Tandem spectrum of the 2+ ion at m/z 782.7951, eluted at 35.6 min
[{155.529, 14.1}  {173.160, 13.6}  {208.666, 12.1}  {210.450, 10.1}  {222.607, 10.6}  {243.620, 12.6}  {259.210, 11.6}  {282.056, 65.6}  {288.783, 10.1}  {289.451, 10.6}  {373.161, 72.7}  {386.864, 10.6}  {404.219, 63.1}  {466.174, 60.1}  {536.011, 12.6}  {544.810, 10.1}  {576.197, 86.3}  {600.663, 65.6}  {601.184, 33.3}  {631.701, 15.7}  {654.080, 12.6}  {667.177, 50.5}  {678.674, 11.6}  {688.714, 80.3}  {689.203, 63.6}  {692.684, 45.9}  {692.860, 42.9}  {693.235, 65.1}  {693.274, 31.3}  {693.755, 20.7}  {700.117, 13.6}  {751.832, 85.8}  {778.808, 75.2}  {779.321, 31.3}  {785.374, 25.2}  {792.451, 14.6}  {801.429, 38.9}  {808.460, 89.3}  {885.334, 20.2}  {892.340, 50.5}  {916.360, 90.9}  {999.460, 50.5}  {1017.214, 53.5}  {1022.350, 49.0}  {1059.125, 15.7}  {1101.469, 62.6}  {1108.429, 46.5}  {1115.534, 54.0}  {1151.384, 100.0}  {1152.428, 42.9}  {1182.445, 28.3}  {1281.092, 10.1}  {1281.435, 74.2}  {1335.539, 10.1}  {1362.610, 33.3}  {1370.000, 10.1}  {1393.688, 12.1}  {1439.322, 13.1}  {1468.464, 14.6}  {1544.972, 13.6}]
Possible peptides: {"NAVEEY(ph)VY(ph)DFR": "strong"}
Modified residues: phosphorylation on Y6 and phosphorylation on Y8
Molecular formula: C64H91N15O27P2
Precursor error: +4.6 ppm
Intensity explained: 13%
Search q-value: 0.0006
Protein: Heat shock 70 kDa protein 4L (HSPA4L, O95757)
Protein positions: 622-632
Species: Homo sapiens
Residues the ladder does not order: N1-E4, Y8-R11
Ion assignments:
- 779.321: y5
- 1022.350: y6
- 1151.384: y7
- 576.197: y7++
- 885.334: b7
- 631.701: y8-H2O++

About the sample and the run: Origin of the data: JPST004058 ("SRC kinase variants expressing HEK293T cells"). The specimen is from Homo sapiens. Experimental condition: strain: HEK293T; material: cell lysate; extract: TiO2 phosphopeptide enrichment. The proteins underwent trypsin digestion.